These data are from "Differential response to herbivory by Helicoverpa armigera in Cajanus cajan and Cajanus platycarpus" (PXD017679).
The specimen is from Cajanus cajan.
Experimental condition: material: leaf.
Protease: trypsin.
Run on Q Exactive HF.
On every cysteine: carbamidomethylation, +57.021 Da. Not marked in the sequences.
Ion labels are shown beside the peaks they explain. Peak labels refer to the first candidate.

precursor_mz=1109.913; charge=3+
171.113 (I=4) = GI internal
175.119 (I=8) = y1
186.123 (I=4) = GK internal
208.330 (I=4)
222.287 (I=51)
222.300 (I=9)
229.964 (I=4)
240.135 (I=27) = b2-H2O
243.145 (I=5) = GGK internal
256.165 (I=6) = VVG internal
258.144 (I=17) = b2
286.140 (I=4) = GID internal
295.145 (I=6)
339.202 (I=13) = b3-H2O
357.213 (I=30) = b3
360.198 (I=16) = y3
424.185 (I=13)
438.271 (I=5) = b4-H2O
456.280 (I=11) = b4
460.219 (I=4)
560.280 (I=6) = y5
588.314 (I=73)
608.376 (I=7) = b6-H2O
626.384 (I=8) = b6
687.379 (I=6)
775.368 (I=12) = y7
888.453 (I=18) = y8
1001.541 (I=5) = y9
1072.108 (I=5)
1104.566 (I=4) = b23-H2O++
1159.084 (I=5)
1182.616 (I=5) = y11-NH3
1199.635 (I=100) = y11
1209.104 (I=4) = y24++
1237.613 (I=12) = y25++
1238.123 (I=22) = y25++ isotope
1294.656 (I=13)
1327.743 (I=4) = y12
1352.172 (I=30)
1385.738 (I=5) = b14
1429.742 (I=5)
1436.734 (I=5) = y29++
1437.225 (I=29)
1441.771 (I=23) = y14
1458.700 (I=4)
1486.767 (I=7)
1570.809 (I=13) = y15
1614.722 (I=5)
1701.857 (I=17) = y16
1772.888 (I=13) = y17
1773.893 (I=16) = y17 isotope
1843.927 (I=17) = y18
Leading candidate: EKVVGIDLGTTNSAVAAMEGGKPTIITNAEGQR
Posterior probability: 99%
Mods: none
Chemical formula: C140H239N41O50S
Theoretical neutral mass: 3326.7140 Da
Explained intensity: 63%
Bond coverage: 20 of 32
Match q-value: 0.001
Protein: Stromal 70 kDa heat shock-related protein, chloroplastic (KK1_017786, A0A151T835)
Position in protein: 51-83
Taxon: Cajanus cajan
Precursor neutral mass: 3326.717 Da
Specificity: one end was not made by the enzyme
Stretches of unproven order: E1-K2, G5-I6, D7-L8, T10-A14, P23-T24, T27-N28, A29-E30, G31-Q32